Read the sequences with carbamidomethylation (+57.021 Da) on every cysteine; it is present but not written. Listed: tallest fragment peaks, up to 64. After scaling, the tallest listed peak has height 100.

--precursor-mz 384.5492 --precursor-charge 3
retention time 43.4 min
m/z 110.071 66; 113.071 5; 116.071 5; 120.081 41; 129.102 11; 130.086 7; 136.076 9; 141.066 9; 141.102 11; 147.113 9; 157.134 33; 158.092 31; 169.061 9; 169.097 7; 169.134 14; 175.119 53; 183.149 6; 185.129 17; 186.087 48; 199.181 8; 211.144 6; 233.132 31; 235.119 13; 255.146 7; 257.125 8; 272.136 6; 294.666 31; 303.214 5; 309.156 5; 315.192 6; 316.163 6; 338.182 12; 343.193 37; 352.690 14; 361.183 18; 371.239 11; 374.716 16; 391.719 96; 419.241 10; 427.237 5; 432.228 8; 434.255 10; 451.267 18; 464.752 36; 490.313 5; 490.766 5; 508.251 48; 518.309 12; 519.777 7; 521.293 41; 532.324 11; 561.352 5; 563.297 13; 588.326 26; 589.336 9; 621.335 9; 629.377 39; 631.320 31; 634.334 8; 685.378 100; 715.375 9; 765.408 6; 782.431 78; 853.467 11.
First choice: IANAPPHIYR - very strong, 99%
Formula: C53H82N16O13
Mass error: +0.9 ppm
Bond coverage: 9 of 9
Source protein: Anti-sigma factor antagonist (GQ588_07090, A0A857DIT9)
Taxon: Dehalobacter restrictus
Observed mass: 1150.626 Da
Residues the ladder does not order: none
Peak identities: 685.378 -> y5 | 391.719 -> y6(2+) | 782.431 -> y6 | 110.071 -> immonium H | 175.119 -> y1 | 186.087 -> AN internal | 343.193 -> y5(2+) | 157.134 -> a2 | 294.666 -> y4(2+) | 158.092 -> y1-NH3 | 588.326 -> y4 | 451.267 -> y3 | 185.129 -> b2 | 235.119 -> PH internal | 338.182 -> y2 | 853.467 -> y7 | 141.102 -> AP-CO internal | 136.076 -> immonium Y | 257.125 -> ANA internal | 169.097 -> AP internal | 519.777 -> y9(2+) | 765.408 -> y6-NH3 | 427.237 -> y7(2+)

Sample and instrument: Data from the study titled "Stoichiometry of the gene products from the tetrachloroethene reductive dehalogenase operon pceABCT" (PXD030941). The biological material was derived from Dehalobacter restrictus. Proteins were proteolysed with trypsin. Peptides were fragmented with HCD and the spectra were recorded on Orbitrap Exploris 480.